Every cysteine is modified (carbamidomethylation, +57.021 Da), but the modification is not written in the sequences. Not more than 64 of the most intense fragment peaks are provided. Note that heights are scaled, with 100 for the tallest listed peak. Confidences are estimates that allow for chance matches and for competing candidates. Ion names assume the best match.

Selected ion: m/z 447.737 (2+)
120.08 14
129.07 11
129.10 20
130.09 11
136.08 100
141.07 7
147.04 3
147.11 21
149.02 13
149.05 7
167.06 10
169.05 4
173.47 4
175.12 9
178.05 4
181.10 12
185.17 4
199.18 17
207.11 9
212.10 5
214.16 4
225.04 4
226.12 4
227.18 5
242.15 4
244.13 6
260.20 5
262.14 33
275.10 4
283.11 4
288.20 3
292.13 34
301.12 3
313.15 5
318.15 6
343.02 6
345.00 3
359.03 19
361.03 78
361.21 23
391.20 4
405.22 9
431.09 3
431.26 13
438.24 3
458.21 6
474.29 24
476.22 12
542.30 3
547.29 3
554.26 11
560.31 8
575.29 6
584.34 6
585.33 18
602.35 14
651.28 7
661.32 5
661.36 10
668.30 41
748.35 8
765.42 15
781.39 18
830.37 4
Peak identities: imm Y = 136.08, y5 = 668.30, y6 = 781.39, a2 = 199.18, y4 = 554.26, y1 = 175.12, y5-NH3 = 651.28, b2 = 227.18, y3 = 391.20
Suggested sequence: ILNYSER, probability 0.98
PTMs: none
Elemental formula: C39H63N11O13
Backbone bonds with an ion: 5 of 6
Stretches of unproven order: S5-E6
Likely co-fragmented peptide: GAYQIVDK [z=2] - b2 = 129.07, y1 = 147.11, y2 = 262.14, b3 = 292.13, y3 = 361.21, y4 = 474.29, y5 = 602.35, y6 = 765.42

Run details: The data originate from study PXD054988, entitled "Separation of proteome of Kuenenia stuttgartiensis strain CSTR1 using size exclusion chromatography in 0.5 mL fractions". Sample origin: Candidatus Kuenenia stuttgartensis. Conditions of this sample: run type: fraction series; strain: CSTR1; material: cell extract; extract: size exclusion fraction F3 (0.5 mL); fraction: F3. The peptides come from proteins digested with trypsin. The instrument was Orbitrap Fusion, and the fragmentation method was HCD.